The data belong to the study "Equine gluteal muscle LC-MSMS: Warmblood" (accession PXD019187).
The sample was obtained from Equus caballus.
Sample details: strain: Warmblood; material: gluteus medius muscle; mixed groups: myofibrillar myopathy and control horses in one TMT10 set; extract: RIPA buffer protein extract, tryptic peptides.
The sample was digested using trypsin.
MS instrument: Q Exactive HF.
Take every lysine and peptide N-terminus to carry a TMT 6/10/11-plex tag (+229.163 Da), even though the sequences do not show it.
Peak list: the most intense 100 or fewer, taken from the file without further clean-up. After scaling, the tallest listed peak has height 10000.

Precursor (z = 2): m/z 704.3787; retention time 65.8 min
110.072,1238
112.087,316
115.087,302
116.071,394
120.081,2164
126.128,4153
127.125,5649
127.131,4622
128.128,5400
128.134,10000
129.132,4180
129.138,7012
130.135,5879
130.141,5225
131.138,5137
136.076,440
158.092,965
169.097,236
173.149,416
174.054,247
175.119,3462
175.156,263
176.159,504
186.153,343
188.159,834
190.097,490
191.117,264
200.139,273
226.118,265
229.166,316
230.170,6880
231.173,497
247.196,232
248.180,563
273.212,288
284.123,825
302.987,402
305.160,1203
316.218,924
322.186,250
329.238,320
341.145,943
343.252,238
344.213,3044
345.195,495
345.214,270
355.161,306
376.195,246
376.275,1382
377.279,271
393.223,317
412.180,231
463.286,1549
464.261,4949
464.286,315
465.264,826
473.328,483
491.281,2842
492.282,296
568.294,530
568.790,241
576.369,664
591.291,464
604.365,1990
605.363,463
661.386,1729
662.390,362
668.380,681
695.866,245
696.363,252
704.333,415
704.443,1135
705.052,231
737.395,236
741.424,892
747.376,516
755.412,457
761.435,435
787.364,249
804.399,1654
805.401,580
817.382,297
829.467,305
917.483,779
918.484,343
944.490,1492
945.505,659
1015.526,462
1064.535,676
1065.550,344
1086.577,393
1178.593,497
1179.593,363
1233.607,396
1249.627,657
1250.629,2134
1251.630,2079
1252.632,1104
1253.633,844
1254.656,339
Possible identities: {"NFIGPADAAFR": "very strong, 99%"}
Formula: C62[13C]4H99N16[15N]O17
Calculated monoisotopic mass: 1406.7509 Da
Intensity explained: 77%
Bonds covered: 8 of 10
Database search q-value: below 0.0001
Protein: Hemopexin (HPX, F6X1I8)
Protein positions: 94-104
Neutral mass: 1406.743 Da
Order not fixed by the main ion series: P5-D7
Interpreted peaks:
- 175.119: y1+
- 322.186: y2+
- 393.223: y3+
- 464.261: y4+
- 747.376: y7+
- 804.399: y8+
- 917.483: y9+
- 344.213: b1+
- 491.281: b2+
- 604.365: b3+
- 661.386: b4+
- 1086.577: b9+
- 158.092: y1-NH3+
- 305.160: y2-NH3+
- 376.195: y3-NH3+
- 316.218: a1+
- 463.286: a2+
- 576.369: a3+
- 695.866: prec-NH3++
- 169.097: int. PA
- 226.118: int. GPA
- 284.123: int. PAD
- 341.145: int. GPAD
- 355.161: int. PADA
- 112.087: immonium R-NH3
- 120.081: immonium F
- 230.170: intact tag
- 126.128: tag reporter
- 127.125: tag reporter
- 127.131: tag reporter
- 128.128: tag reporter
- 128.134: tag reporter
- 129.132: tag reporter
- 129.138: tag reporter
- 130.135: tag reporter
- 130.141: tag reporter
- 131.138: tag reporter
- 231.173: intact tag 13C
- 345.214: b1+ 13C
- 464.286: a2+ 13C
- 465.264: y4+ 13C
- 492.282: b2+ 13C
- 605.363: b3+ 13C
- 662.390: b4+ 13C
- 696.363: prec-NH3++ 13C
- 805.401: y8+ 13C
- 918.484: y9+ 13C